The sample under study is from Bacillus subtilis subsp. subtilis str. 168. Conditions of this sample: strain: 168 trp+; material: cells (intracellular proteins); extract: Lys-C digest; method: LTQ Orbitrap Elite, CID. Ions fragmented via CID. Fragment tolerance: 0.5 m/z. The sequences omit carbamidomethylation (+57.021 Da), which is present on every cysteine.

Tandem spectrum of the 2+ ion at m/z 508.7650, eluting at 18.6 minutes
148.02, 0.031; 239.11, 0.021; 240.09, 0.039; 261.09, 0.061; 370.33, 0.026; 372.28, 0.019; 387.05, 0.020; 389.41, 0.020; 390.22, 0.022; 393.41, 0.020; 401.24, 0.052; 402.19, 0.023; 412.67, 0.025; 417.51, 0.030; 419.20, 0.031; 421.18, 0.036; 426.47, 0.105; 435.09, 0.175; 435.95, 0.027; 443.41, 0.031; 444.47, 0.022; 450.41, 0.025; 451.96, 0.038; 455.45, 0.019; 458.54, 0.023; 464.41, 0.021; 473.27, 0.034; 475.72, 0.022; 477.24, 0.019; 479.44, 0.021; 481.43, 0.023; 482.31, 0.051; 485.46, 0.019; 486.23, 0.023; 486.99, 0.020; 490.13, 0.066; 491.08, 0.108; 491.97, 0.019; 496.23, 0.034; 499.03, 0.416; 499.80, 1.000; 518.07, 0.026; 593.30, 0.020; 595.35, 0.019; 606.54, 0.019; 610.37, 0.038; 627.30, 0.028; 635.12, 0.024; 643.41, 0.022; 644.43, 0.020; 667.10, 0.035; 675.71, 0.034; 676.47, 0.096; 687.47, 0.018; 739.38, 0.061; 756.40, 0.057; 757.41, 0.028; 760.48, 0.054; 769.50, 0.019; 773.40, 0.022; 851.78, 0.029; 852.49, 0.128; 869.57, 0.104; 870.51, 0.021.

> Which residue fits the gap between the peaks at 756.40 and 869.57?
They sit 113.17 apart, and that matches leucine or isoleucine (L/I) (residue mass 113.08).

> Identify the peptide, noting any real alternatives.
QKLEQELE, very strong

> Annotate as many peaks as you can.
148.02 → y1
239.11 → b2-H2O
240.09 → b2-NH3
261.09 → y2
370.33 → b3
390.22 → y3
426.47 → b7-H2O^2
435.09 → b7^2
482.31 → b4-NH3
499.80 → p-H2O^2
610.37 → b5-NH3
627.30 → b5
739.38 → b6-NH3
756.40 → b6
757.41 → b6 iso1
760.48 → y6
852.49 → b7-NH3
869.57 → b7

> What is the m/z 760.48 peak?
The signal at m/z 760.48 is annotated y6: the last 6 residues (LEQELE), charge 1+.

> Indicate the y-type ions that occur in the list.
y1, y2, y3 and y6.

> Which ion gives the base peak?
Ion: p-H2O^2. m/z: 499.80. Corresponds to the whole peptide after loss of water.

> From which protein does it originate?
Transcription elongation factor GreA (greA, P80240), residues 15 to 22.